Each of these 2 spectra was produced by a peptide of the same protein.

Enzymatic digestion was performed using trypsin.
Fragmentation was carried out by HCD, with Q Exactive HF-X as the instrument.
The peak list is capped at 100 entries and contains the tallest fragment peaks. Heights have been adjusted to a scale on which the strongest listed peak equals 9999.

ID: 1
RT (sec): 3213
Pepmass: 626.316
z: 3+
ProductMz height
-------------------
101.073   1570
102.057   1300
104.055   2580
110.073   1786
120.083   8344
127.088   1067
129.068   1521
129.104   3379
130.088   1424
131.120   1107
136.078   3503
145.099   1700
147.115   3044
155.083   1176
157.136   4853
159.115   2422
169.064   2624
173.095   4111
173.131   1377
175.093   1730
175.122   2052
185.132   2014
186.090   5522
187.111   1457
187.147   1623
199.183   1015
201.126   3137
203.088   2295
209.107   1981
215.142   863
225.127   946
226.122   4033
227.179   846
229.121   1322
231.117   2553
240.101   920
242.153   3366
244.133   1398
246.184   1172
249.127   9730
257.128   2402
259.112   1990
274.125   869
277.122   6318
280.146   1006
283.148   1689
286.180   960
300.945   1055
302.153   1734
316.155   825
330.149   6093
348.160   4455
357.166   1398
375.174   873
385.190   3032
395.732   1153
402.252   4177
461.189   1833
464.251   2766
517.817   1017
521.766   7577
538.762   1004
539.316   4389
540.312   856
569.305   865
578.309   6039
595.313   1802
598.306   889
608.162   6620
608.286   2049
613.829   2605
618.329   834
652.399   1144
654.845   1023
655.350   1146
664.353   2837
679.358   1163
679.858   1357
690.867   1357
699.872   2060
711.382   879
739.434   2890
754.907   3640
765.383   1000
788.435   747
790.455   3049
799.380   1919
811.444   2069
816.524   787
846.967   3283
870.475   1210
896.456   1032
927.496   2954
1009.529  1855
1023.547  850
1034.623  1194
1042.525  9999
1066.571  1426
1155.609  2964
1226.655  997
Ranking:
1) EFAMATALN[+0.9840]GMSLHGGLR (99%)
Peak assignments: a1 at 102.06; immonium M at 104.06; immonium H at 110.07; immonium F at 120.08; internal AT-28 at 145.10; internal AT-18 at 155.08; internal AL-28 at 157.14; internal AT at 173.10; internal SL-28 at 173.13; internal AM-28 at 175.09; y1 at 175.12; internal AL at 185.13; internal SL at 201.13; internal AM at 203.09; internal ATA-18 at 226.12; internal LN[+0.9840] at 229.12; internal ATA at 244.13; a2 at 249.13; b2-18 at 259.11; internal AMA at 274.13; b2 at 277.12; internal TAL at 286.18; b3-18 at 330.15; b3 at 348.16; internal AMAT at 375.17; y4 at 402.25; b4-18 at 461.19; y9^2 at 464.25; y10^2 at 521.77; y5 at 539.32; y11-18^2 at 569.31; y11^2 at 578.31; y12^2 at 613.83; y6 at 652.40; y13-18^2 at 655.35; y13^2 at 664.35; y14-18^2 at 690.87; y14^2 at 699.87; y7 at 739.43; y8 at 870.48; y9 at 927.50; y10 at 1042.53; y11 at 1155.61; y12 at 1226.66

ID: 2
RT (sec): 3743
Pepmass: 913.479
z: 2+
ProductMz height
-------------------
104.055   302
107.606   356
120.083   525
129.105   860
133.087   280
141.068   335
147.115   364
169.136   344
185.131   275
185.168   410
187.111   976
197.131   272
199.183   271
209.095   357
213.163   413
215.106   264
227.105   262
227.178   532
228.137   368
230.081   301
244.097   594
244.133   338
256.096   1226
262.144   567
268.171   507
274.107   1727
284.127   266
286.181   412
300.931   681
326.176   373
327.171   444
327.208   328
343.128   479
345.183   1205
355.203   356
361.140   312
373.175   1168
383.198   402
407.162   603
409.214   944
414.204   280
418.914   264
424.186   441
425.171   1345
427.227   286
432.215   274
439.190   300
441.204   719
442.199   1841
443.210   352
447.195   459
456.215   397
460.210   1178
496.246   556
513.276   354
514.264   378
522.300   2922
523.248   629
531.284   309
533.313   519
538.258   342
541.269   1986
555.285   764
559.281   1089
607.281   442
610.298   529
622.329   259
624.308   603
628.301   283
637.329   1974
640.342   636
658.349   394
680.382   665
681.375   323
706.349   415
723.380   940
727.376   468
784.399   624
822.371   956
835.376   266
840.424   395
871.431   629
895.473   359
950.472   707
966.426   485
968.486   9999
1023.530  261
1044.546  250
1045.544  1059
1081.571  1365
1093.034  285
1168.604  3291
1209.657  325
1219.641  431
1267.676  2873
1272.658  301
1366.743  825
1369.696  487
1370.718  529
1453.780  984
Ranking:
1) GTDVSVVSIPSFN[+0.9840]LFDK (99%)
Peak assignments: immonium F at 120.08; y1-18 at 129.11; b2-18 at 141.07; y1 at 147.12; internal VS at 187.11; internal DV at 215.11; y2-18 at 244.13; b3-18 at 256.10; y2 at 262.14; internal VSV-18 at 268.17; b3 at 274.11; internal VSV at 286.18; a4 at 345.18; b4 at 373.18; y3 at 409.21; a5 at 432.22; b5-18 at 442.20; internal PSFN[+0.9840] at 447.20; b5 at 460.21; y4 at 522.30; a6 at 531.28; b6-18 at 541.27; b6 at 559.28; y5 at 637.33; b7-18 at 640.34; b7 at 658.35; b8-18 at 727.38; y6 at 784.40; y7 at 871.43; y8-18 at 950.47; y8 at 968.49; y9 at 1081.57; y10 at 1168.60; y11 at 1267.68; y12 at 1366.74; y13 at 1453.78

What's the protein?
Transketolase (tkt, A0A1D2K664, Brochothrix thermosphacta).

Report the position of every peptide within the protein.
EFAMATALNGMSLHGGLR (410-427), GTDVSVVSIPSFNLFDK (576-592).

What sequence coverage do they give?
Coverage = 35/663 residues = 5%.